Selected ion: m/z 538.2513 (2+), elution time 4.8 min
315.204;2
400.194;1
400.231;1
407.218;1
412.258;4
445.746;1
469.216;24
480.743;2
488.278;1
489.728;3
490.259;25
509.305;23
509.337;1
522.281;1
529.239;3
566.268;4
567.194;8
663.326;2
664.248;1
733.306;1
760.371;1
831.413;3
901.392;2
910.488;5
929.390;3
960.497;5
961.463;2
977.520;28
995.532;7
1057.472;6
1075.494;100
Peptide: DRQS[Phospho]PPPAK
Assignment confidence: 99%
Next best: -
Modified residues: phosphorylation on S4
Calculated mass: 1074.4859 Da
Precursor error: +2.0 ppm
Share of listed intensity explained: 66%
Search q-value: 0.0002
Taxon: Homo sapiens
What each peak is: y3 315.204, b3 400.194, y4 412.258, b4-H3PO4 469.216, y8(2+) 480.743, y5 509.305, b5-H3PO4 566.268, b4 567.194, b6-H3PO4 663.326, b5 664.248, b7-H3PO4 760.371, b8-H3PO4 831.413, a8 901.392, b8 929.390, precursor 1075.494

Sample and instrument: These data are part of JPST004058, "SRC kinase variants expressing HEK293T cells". The sample was prepared from Homo sapiens. Sample details: strain: HEK293T; material: cell lysate; extract: TiO2 phosphopeptide enrichment. Proteins were cut into peptides with trypsin.